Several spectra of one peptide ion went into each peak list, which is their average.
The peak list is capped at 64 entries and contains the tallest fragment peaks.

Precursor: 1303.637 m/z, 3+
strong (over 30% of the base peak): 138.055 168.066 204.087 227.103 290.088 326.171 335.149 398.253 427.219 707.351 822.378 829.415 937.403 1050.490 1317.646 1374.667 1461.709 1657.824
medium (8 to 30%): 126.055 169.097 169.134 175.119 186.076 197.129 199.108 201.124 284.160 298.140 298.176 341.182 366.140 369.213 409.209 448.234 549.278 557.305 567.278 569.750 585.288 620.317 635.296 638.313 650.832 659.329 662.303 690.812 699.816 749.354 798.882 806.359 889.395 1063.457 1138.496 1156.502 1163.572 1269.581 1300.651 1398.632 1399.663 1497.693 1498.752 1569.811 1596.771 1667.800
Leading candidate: (+144.10)-LAS(+79.97)PSGSTSSGLEVVAPEVTSAPVSGPGILDDSATIC(+57.02)R
Probability: 99%
Lower-ranked matches: none in contention
Modified residues: an iTRAQ 4-plex tag on the N-terminus, phosphorylation on S3 and carbamidomethylation on C37
Chemical formula: C159[13C]3H271N43[15N]O63PS
Bond coverage: 20 of 37
Source protein: Transcription intermediary factor 1-beta (Trim28, Q62318)
Protein positions: 592-629
Protein's organism: Mus musculus
Residues the ladder does not order: L1-G11, P17-A22, P23-V24, P27-G28
Fragment annotation:
y1: 175.12
y2: 335.15
y3: 448.23
y4: 549.28
y5: 620.32
y6: 707.35
y7: 822.38
y8: 937.40
y9: 1050.49
y10: 1163.57
y12: 1317.65
y12 2+: 659.33
y13: 1374.67
y14: 1461.71
y16: 1657.82
y16 2+: 829.42
b11: 1156.50
b12: 1269.58
b13: 1398.63
b14: 1497.69
b15: 1596.77
b16: 1667.80
b3-H3PO4: 398.25
b5-H2O: 662.30
b7-H2O: 806.36
b11-H2O: 1138.50
b13-H3PO4: 1300.65
b16-H3PO4: 1569.81
int. AP: 169.10
int. PV-CO: 169.13
int. PV: 197.13
int. PE-CO: 199.11
int. VT: 201.12
int. PE: 227.10
int. PVS: 284.16
int. APE: 298.14
int. PEV: 326.17
int. PVSG: 341.18
int. PEVT: 427.22
int. PEVTSA: 585.29

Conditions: The sample derives from Mus musculus. Method used for fragmentation: HCD.